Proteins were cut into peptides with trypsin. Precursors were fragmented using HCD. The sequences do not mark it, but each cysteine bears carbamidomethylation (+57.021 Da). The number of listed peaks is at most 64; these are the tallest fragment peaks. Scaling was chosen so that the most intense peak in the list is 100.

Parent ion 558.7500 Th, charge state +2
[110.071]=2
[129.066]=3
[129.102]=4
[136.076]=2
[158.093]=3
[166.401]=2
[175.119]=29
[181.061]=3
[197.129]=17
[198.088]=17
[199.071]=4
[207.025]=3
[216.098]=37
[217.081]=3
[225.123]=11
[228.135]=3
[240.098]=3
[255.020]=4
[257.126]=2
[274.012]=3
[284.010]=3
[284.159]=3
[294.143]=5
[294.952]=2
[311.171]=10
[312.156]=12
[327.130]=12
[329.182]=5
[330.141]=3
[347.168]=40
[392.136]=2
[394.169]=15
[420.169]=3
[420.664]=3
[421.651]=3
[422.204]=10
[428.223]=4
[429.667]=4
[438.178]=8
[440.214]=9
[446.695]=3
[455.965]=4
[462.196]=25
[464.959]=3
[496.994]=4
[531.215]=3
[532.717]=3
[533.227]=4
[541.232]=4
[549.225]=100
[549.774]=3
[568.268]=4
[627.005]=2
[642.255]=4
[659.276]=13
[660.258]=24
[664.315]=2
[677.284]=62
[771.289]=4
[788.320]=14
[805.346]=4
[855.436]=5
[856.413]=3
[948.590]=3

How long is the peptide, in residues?
Its length is 10 residues.

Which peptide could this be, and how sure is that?
(pyro)-QLSQQSDGDR
Estimated confidence: firm, 99%

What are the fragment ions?
y1 = 175.12, y3 = 347.17, y4 = 462.20, y5 = 549.23, y6 = 677.28, y7 = 805.35, y8(2+) = 446.70, b2 = 225.12, b3 = 312.16, b4 = 440.21, b5 = 568.27, y1-NH3 = 158.09, y3-NH3 = 330.14, y5-H2O = 531.22, y6-H2O = 659.28, y6-NH3 = 660.26, y7-NH3 = 788.32, y7-H2O(2+) = 394.17, y8-NH3(2+) = 438.18, b3-H2O = 294.14, b4-H2O = 422.20, a2 = 197.13, a3 = 284.16, int. SQ-H2O = 198.09, int. SQ = 216.10, int. QQ = 257.13, int. LSQ-H2O = 311.17, int. LSQ = 329.18

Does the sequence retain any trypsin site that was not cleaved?
There are none.

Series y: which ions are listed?
y1, y3, y4, y5, y6, y7 and y8.

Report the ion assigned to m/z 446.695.
Ion: y8(2+). m/z: 446.695. Corresponds to the last 8 residues (SQQSDGDR), charge 2+.

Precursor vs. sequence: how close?
The m/z calculates to 558.7494, so the error is +1.0 ppm.